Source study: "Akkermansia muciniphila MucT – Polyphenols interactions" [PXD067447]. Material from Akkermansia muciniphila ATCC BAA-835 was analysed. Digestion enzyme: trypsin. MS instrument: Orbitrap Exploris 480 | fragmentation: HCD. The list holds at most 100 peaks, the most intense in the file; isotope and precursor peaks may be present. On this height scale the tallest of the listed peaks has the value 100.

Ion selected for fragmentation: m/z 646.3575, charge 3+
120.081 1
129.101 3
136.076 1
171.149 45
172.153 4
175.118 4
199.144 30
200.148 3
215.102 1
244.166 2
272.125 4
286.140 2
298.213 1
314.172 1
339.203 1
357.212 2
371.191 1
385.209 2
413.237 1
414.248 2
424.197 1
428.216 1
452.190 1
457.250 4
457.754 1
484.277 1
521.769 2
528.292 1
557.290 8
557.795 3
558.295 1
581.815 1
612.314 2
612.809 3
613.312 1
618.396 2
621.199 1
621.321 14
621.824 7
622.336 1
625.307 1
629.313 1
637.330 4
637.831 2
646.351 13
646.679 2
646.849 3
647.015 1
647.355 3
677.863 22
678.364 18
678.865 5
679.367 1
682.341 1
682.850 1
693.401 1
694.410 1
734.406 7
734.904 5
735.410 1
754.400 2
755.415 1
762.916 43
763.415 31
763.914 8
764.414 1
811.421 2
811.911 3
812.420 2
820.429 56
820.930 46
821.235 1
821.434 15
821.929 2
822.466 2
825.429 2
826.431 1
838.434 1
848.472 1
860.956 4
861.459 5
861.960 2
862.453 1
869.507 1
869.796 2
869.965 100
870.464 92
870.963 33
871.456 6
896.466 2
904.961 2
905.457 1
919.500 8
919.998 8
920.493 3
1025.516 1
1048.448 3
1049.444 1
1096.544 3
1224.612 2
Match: VVVDGLLQAEAASRNPAAR [high]
Modifications: none
Theoretical neutral mass: 1936.0490 Da
Mass error: +0.9 ppm
Explained intensity: 90%
Bonds covered: 13 of 18
From protein: Efflux transporter, RND family, MFP subunit (Amuc_0219, B2UMB3)
Position in protein: 382-400
Organism: Akkermansia muciniphila
Observed mass: 1936.051 Da
Peak annotations: y_1 = 175.118 | y_4 = 414.248 | y_5 = 528.292 | y_9 2+ = 457.250 | y_10 2+ = 521.769 | y_11 2+ = 557.290 | y_12 2+ = 621.321 | y_13 2+ = 677.863 | y_14 2+ = 734.406 | y_15 2+ = 762.916 | y_16 2+ = 820.429 | y_17 2+ = 869.965 | y_18 2+ = 919.500 | b_2 = 199.144 | b_3 = 298.213 | b_4 = 413.237 | y_7-NH3 = 754.400 | y_8-NH3 = 825.429 | y_9-NH3 = 896.466 | y_10-NH3 = 1025.516 | y_11-NH3 = 1096.544 | y_12-NH3 = 1224.612 | y_12-H2O 2+ = 612.314 | y_12-NH3 2+ = 612.809 | y_16-H2O 2+ = 811.421 | y_16-NH3 2+ = 811.911 | y_17-H2O 2+ = 860.956 | y_17-NH3 2+ = 861.459 | a_2 = 171.149 | int(VD) = 215.102 | int(VDG) = 272.125 | int(DGL) = 286.140 | int(VVD) = 314.172 | int(VVDG) = 371.191 | int(VDGL) = 385.209 | a_2 isotope = 172.153 | b_2 isotope = 200.148 | y_9 2+ isotope = 457.754 | y_11 2+ isotope = 557.795 | y_11 2+ 2nd isotope = 558.295 | y_12-NH3 2+ isotope = 613.312 | y_12 2+ isotope = 621.824 | y_13 2+ isotope = 678.364 | y_13 2+ 2nd isotope = 678.865 | y_13 2+ 3rd isotope = 679.367 | y_14 2+ isotope = 734.904 | y_14 2+ 2nd isotope = 735.410 | y_15 2+ isotope = 763.415 | y_15 2+ 2nd isotope = 763.914 | y_15 2+ 3rd isotope = 764.414 | y_16-NH3 2+ isotope = 812.420 | y_16 2+ isotope = 820.930 | y_16 2+ 2nd isotope = 821.434 | y_16 2+ 3rd isotope = 821.929 | y_8-NH3 isotope = 826.431 | y_17-NH3 2+ isotope = 861.960 | y_17 2+ isotope = 870.464 | y_17 2+ 2nd isotope = 870.963 | y_18 2+ isotope = 919.998 | y_18 2+ 2nd isotope = 920.493